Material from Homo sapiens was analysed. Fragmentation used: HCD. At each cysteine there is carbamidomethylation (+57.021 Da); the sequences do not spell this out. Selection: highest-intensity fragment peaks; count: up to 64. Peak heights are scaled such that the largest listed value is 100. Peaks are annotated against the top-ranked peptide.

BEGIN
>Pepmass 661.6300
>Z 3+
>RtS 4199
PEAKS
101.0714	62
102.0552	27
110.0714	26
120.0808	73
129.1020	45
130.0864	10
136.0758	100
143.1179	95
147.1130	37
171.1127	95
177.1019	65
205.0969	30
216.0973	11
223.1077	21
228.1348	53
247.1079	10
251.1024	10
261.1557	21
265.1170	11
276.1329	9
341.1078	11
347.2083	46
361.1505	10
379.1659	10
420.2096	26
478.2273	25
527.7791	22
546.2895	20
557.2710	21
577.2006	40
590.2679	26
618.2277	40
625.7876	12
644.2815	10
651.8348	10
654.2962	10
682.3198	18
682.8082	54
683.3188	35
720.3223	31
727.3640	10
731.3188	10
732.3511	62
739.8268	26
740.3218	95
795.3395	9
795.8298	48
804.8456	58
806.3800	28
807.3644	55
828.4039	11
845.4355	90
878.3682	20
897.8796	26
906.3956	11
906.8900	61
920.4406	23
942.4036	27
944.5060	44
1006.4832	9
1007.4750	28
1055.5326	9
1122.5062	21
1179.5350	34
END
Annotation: 102.06 is imm E, 110.07 is imm H, 120.08 is imm F, 129.10 is y1-H2O, 130.09 is y1-NH3, 136.08 is imm Y, 143.12 is a2, 147.11 is y1, 171.11 is b2, 177.10 is GF-CO internal, 205.10 is GF internal, 223.11 is SY-CO internal, 228.13 is b3, 251.10 is SY internal, 276.13 is AGF internal, 420.21 is y4, 557.27 is y5, 590.27 is y11 2+, 625.79 is y12 2+, 654.30 is y13 2+, 682.81 is y14 2+, 731.32 is y15-H2O 2+, 740.32 is y15 2+, 795.83 is y16-H2O 2+, 804.85 is y16 2+, 807.36 is y7, 878.37 is y17 2+, 897.88 is y18-H2O 2+, 906.89 is y18 2+, 920.44 is y8, 942.40 is y19 2+, 1007.48 is y9, 1122.51 is y10, 1179.54 is y11
Match: VAGFEDGGAGDSLSYHSGQ[+0.9840]K (confidence 0.99)
Modified residues: deamidation on Q19; Elemental formula: C84H123N23O33; Precursor mass error: +1.4 ppm; Explained intensity: 64%; Cleavages seen: 16 of 19; Protein's organism: Homo sapiens; Neutral mass: 1981.868 Da; Stretches of unproven order: S14-Y15, S17-Q19